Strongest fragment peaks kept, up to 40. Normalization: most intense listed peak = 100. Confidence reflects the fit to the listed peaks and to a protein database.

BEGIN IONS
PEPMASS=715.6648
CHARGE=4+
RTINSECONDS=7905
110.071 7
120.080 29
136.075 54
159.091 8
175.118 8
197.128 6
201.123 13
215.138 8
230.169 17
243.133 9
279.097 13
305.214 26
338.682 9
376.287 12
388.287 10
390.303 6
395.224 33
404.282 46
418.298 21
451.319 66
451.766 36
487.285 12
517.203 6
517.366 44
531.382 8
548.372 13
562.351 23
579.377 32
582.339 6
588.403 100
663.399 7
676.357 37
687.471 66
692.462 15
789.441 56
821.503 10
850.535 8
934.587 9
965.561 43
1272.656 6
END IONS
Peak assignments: 588.403 = b(3), 451.319 = y(1), 687.471 = b(4), 136.075 = immonium Y, 404.282 = b(1), 517.366 = b(2), 965.561 = b(6), 579.377 = y(2), 120.080 = immonium F, 305.214 = cleaved tag, 562.351 = y(2)-NH3, 692.462 = y(3), 201.123 = internal IS, 279.097 = internal YD, 376.287 = a(1), 821.503 = y(4), 934.587 = y(5), 243.133 = internal LE, 215.138 = internal LE-CO, 850.535 = b(5)
Best candidate: (+304.21)-VIAVYDLGGGTFDISILEIQK(+304.21)
Match confidence: 99%
Mods: a TMTpro tag on the N-terminus and a TMTpro tag on K21 | Formula: C120[13C]14H217N25[15N]4O38 | Share of listed intensity explained: 67% | Bonds covered: 11 of 20 | Source protein: Stress-70 protein, mitochondrial (Hspa9, P38647) | Location: 239-259 | Measured neutral mass: 2858.630 Da | Stretches of unproven order: L7-I16

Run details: Sample origin: Mus musculus. Sample conditions: material: chondrocytes; extract: total protein (unenriched); fraction: 02. Protein digestion was performed with trypsin. Tandem mass spectra were obtained on Orbitrap Fusion Lumos.